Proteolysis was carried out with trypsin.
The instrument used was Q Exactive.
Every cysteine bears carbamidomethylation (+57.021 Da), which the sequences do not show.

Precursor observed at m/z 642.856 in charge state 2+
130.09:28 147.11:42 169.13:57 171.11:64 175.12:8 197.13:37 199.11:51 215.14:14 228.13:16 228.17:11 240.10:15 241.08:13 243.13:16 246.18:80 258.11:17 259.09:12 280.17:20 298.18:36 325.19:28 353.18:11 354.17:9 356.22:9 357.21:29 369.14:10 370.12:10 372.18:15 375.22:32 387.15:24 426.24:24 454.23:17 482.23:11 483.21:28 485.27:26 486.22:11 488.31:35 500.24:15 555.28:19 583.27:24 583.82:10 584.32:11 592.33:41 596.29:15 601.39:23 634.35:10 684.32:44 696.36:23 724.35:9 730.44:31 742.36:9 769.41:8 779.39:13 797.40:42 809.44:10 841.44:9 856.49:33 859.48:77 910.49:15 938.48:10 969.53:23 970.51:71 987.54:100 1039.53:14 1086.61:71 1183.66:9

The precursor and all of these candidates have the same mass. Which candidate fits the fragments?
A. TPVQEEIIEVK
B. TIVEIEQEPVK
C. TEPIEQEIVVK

A.

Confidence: 0.99
Matched peaks: 130.09: y1-NH3 | 147.11: y1 | 169.13: internal PV-CO | 171.11: a2 | 197.13: internal PV | 199.11: b2 | 215.14: internal EI-CO | 228.13: internal VQ | 228.17: y2-H2O | 240.10: internal QE-H2O | 241.08: internal EE-H2O | 243.13: internal EI | 246.18: y2 | 258.11: internal QE | 259.09: internal EE | 280.17: b3-H2O | 298.18: b3 | 325.19: internal PVQ | 354.17: internal EEI-H2O | 356.22: internal EII | 357.21: y3-H2O | 369.14: internal QEE-H2O | 372.18: internal EEI | 375.22: y3 | 387.15: internal QEE | 426.24: b4 | 454.23: internal PVQE | 485.27: y8-H2O(2+) | 486.22: internal VQEE | 488.31: y4 | 500.24: internal QEEI | 555.28: b5 | 583.27: internal PVQEE | 583.82: y10-NH3(2+) | 584.32: y10-NH3(2+) M+1 | 592.33: y10(2+) | 601.39: y5 | 684.32: b6 | 696.36: internal PVQEEI | 730.44: y6 | 769.41: a7 | 779.39: b7-H2O | 797.40: b7 | 859.48: y7 | 910.49: b8 | 969.53: y8-H2O | 970.51: y8-NH3 | 987.54: y8 | 1039.53: b9 | 1086.61: y9 | 1183.66: y10